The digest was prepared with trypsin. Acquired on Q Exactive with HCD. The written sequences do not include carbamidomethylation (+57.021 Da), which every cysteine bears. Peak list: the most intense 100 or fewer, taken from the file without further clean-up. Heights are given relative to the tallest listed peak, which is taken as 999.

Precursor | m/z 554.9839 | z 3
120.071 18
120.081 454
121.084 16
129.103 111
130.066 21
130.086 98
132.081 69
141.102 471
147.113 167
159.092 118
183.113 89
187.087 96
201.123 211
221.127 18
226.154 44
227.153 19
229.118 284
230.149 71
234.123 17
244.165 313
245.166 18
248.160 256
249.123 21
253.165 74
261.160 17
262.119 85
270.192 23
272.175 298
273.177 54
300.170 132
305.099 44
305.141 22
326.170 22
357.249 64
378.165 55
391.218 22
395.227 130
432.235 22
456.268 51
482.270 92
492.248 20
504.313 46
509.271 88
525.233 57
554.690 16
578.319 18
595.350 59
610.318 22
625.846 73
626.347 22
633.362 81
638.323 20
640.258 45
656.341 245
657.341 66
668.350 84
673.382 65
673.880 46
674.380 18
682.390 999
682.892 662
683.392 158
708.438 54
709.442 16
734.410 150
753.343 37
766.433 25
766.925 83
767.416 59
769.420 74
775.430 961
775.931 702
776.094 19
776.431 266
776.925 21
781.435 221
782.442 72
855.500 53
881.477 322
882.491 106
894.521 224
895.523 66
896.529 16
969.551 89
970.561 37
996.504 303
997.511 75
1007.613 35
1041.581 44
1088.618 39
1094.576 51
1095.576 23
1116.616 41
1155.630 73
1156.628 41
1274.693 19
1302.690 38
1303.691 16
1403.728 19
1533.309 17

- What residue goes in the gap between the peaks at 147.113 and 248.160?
  The peaks are 101.047 apart, matching threonine (T) with residue mass 101.048.

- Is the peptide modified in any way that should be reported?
  No, nothing to report.

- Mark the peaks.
  y1 at 147.113, y2 at 248.160, y3 at 395.227, y4 at 509.271, y5 at 656.341, y6 at 769.420, y9 at 1094.576, y10 2+ at 625.846, y11 2+ at 682.390, y12 2+ at 775.430, b2 at 300.170, b6 at 781.435, b6 2+ at 391.218, b7 at 894.521, b8 at 1007.613, b8 2+ at 504.313, y1-H2O at 129.103, y1-NH3 at 130.086, y2-H2O at 230.149, y4-NH3 at 492.248, y5-H2O at 638.323, y11-H2O 2+ at 673.382, y12-H2O 2+ at 766.433, y12-NH3 2+ at 766.925, a2 at 272.175, int. FT-CO at 221.127, int. FN-CO at 234.123, int. FT at 249.123, int. IF at 261.160, int. FN at 262.119, int. LR at 270.192, int. PDI at 326.170, int. WLR at 456.268, int. LRPD at 482.270, F immonium at 120.081, W immonium at 159.092, F immonium isotope at 121.084, a2 isotope at 273.177, y10 2+ isotope at 626.347, y5 isotope at 657.341, y11-H2O 2+ isotope at 673.880, y11-H2O 2+ 2nd isotope at 674.380, y11 2+ isotope at 682.892, y11 2+ 2nd isotope at 683.392, y12 2+ isotope at 775.931, y12 2+ 2nd isotope at 776.431, b6 isotope at 782.442, b7 isotope at 895.523, b7 2nd isotope at 896.529, y9 isotope at 1095.576

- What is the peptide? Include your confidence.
  #1 IWLRPDIIFNFTK [almost certain, 99%]
Likely co-fragmented peptide: IDFTEFLPK/2 at m/z 555.30, with b2 at 229.118, y2 at 244.165, y3 at 357.249, y5 at 633.362, y6 at 734.410, b6 at 753.343, y7 at 881.477, y8 at 996.504